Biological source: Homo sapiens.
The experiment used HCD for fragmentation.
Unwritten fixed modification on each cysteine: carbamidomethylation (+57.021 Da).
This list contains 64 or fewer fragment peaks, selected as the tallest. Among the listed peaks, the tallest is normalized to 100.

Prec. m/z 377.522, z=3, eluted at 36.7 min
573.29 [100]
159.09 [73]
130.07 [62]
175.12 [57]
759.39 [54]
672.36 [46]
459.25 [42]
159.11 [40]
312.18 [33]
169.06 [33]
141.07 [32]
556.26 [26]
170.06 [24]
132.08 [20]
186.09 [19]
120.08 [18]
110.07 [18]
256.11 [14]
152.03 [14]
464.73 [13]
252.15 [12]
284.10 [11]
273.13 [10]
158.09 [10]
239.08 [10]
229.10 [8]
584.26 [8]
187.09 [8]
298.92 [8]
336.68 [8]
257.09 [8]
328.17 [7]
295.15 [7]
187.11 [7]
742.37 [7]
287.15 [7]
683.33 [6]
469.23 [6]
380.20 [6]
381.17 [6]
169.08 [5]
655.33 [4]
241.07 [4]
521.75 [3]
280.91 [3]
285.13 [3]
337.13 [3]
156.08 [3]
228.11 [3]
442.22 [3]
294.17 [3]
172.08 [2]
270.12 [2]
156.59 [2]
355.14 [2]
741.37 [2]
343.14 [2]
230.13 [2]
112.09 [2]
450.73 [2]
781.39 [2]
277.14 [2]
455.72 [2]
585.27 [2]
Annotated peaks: y4 573.29 | immonium W 159.09 | y1 175.12 | y6 759.39 | y5 672.36 | y3 459.25 | int SV-CO 159.11 | y2 312.18 | b2-NH3 169.06 | y4-NH3 556.26 | b2 186.09 | immonium F 120.08 | immonium H 110.07 | y7-NH3 2+ 464.73 | a2 158.09 | y5 2+ 336.68 | y5-NH3 2+ 328.17 | y2-NH3 295.15 | int SV 187.11 | y6-NH3 742.37 | y4 2+ 287.15 | y6 2+ 380.20 | y5-NH3 655.33 | y8-NH3 2+ 521.75 | int FH 285.13 | y3-NH3 442.22 | y2-H2O 294.17 | y2 2+ 156.59 | b3-NH3 355.14 | y6-H2O 741.37 | y3 2+ 230.13 | immonium R-NH3 112.09
Best candidate: ANWSVNFHR
Probability: 0.99
Calculated mass: 1129.5417 Da; Share of listed intensity explained: 68%; Cleavages seen: 7 of 8; Protein: Fizzy-related protein homolog (FZR1, Q9UM11); Location: 55-63; Protein's organism: Homo sapiens; Order not fixed by the main ion series: A1-N2